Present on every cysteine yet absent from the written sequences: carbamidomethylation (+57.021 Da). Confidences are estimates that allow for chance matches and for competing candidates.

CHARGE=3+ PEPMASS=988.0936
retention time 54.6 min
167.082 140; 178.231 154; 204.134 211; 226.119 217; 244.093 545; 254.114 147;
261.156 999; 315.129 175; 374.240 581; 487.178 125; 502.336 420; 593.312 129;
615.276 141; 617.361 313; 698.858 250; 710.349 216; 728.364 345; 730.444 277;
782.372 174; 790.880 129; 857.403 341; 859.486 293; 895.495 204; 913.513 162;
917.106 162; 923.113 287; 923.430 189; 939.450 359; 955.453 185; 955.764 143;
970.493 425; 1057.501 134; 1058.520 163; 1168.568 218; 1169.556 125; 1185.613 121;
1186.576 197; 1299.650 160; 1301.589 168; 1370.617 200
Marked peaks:
mz,ion
261.156,y3
374.240,y4
244.093,b3
970.493,b10
502.336,y5
728.364,b8
857.403,b9
617.361,y6
859.486,y8
730.444,y7
698.858,y13-H3PO4²⁺
1168.568,b12-H2O
710.349,b8-H2O
204.134,y2
1370.617,b14-H3PO4
1186.576,b12
315.129,b4
1301.589,b13
1299.650,y12-H3PO4
615.276,b7
1057.501,b11
593.312,y11-H3PO4²⁺
487.178,b6
1185.613,y11-H3PO4
Best candidate: GDAAGDKLELSEDS(ph)PNS(ph)EQELDKIGGK, probability 98%
Modified residues: phosphorylation on S14 and phosphorylation on S17; Elemental formula: C115H190N32O55P2; Monoisotopic mass: 2961.2530 Da; Mass error: +2.0 ppm; Bond coverage: 17 of 26; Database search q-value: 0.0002; Residues the ladder does not order: G1-A3, G5-D6, S14-Q19, G26-K27

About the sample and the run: The sample derives from Mus musculus. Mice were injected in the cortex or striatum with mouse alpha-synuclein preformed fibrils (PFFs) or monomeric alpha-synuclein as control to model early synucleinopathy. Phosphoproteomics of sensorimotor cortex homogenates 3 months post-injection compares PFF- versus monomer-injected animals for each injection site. Conditions of this sample: strain: C57; material: sensorimotor cortex homogenate; treatment: monomeric alpha-synuclein (control); time: 3 months post-injection; extract: phosphopeptide enrichment (PolyMAC). Proteins were proteolysed with trypsin. Acquisition details: instrument Orbitrap Fusion Lumos, fragmentation HCD.